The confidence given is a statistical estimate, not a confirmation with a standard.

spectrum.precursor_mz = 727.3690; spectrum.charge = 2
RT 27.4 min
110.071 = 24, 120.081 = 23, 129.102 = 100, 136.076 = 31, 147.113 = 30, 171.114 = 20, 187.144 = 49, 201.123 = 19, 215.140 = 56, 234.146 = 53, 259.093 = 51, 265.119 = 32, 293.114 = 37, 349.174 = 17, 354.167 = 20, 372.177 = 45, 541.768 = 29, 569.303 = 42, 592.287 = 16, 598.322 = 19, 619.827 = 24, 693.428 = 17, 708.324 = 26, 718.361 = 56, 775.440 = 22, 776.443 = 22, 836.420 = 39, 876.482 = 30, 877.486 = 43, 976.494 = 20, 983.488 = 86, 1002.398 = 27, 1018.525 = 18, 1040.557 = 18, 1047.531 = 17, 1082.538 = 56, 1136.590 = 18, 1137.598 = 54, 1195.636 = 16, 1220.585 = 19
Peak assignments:
* 147.11 = y1
* 234.15 = y2
* 349.17 = y3
* 708.32 = y6
* 836.42 = y7
* 983.49 = y8
* 1195.64 = y10
* 598.32 = y10^2
* 259.09 = b2
* 372.18 = b3
* 1220.59 = b10
* 129.10 = y1-H2O
* 354.17 = b3-H2O
* 718.36 = prec-H2O^2
* 120.08 = imm F
Interpretation: EELVFKEMVDSK
Certainty: 99%
Calculated mass: 1452.7170 Da
Intensity explained: 45%
Bonds covered: 8 of 11
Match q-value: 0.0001
Protein: Argininosuccinate synthase (argG, P61527)
Protein positions: 295-306
Taxon: Methanococcus maripaludis
Observed mass: 1452.723 Da

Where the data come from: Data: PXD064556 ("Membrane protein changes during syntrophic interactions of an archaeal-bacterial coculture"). The study covers Nitratidesulfovibrio vulgaris str. Hildenborough and Methanococcus maripaludis S2. Proteins were subjected to digestion with trypsin. The spectra come from Orbitrap Exploris 480, and fragmentation was by HCD.